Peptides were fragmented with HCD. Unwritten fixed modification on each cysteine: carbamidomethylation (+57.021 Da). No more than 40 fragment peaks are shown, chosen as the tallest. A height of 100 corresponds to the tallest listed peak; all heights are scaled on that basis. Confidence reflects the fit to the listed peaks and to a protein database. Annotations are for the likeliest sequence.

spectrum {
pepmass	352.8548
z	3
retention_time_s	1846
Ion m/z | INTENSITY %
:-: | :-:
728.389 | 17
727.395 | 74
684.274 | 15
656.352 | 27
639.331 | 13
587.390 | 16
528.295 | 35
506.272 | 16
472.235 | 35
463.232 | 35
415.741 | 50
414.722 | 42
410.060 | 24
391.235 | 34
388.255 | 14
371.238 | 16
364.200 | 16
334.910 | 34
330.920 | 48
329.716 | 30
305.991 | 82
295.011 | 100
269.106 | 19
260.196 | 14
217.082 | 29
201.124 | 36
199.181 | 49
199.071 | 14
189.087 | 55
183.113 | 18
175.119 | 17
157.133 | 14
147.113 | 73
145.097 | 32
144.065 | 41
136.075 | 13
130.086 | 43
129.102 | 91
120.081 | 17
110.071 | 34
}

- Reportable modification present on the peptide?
  No, none.

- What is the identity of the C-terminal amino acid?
  K, that is, lysine.

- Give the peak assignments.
  imm H = 110.071, y1-H2O = 129.102, y1-NH3 = 130.086, y1 = 147.113, a2 = 201.124, y2 = 260.196, y6++ = 364.200, y3 = 391.235, y7++ = 414.722, y8-H2O++ = 463.232, y8++ = 472.235, y4 = 528.295, y5-NH3 = 639.331, y5 = 656.352, y6 = 727.395

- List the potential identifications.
  IDTAQHMLK 99%